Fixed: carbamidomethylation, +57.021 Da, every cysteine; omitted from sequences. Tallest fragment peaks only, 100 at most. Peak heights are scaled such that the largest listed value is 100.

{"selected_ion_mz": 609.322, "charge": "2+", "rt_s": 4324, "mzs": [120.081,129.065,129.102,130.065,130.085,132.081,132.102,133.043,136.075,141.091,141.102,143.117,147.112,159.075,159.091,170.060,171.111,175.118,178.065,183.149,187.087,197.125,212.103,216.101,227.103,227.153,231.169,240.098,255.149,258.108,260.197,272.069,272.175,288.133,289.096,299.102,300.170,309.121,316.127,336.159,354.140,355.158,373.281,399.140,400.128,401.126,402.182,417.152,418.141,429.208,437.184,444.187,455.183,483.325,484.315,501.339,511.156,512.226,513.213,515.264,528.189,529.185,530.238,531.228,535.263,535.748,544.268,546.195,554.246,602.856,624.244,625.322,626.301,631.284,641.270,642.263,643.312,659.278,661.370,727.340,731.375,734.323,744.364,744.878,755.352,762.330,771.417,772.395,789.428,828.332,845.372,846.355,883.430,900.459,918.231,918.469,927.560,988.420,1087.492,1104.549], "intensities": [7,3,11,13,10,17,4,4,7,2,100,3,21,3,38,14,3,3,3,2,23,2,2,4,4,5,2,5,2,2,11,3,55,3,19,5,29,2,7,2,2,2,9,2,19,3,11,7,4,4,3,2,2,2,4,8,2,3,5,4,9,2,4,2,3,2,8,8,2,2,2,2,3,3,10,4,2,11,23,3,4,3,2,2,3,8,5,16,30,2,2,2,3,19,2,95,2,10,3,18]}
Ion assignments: 129.102 y(1)-H2O, 130.085 y(1)-NH3, 133.043 Imm-C(cam), 147.112 y(1), 159.091 Imm-W, 240.098 internal EQ-H2O, 258.108 internal EQ, 260.197 y(2), 272.175 a(2), 288.133 internal WE-CO, 289.096 internal QC, 300.170 b(2), 316.127 internal WE, 373.281 y(3), 400.128 internal EQC-H2O, 402.182 internal CQL, 417.152 internal QCQ, 418.141 internal EQC, 429.208 b(3), 444.187 internal WEQ, 483.325 y(4)-H2O, 484.315 y(4)-NH3, 501.339 y(4), 515.264 internal CQLL, 530.238 internal QCQL, 544.268 y(8)-NH3(2+), 546.195 internal EQCQ, 661.370 y(5), 772.395 y(6)-NH3, 789.428 y(6), 828.332 b(6)-NH3, 900.459 y(7)-H2O, 918.469 y(7), 1104.549 y(8)
Likeliest peptide: LWEQCQLLK (99%)
Chemical formula: C55H88N14O15S
Monoisotopic mass: 1216.6274 Da
Intensity explained: 58%
Bonds covered: 8 of 8
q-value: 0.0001
Organism: Homo sapiens
Measured neutral mass: 1216.629 Da
Cleavage: one end was not made by the enzyme
Order not shown by the fragments: none

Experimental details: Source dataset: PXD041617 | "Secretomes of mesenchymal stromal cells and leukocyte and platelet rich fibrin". The sample was sourced from Homo sapiens. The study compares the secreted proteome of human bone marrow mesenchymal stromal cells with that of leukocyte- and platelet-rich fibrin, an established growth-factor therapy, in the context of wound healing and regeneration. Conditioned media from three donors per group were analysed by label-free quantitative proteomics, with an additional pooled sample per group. Experimental condition: material: L-PRF conditioned medium; extract: conditioned medium, 3 kDa ultrafiltration. The proteins were cleaved with trypsin. Tandem mass spectra were obtained on LTQ Orbitrap Elite by means of HCD fragmentation.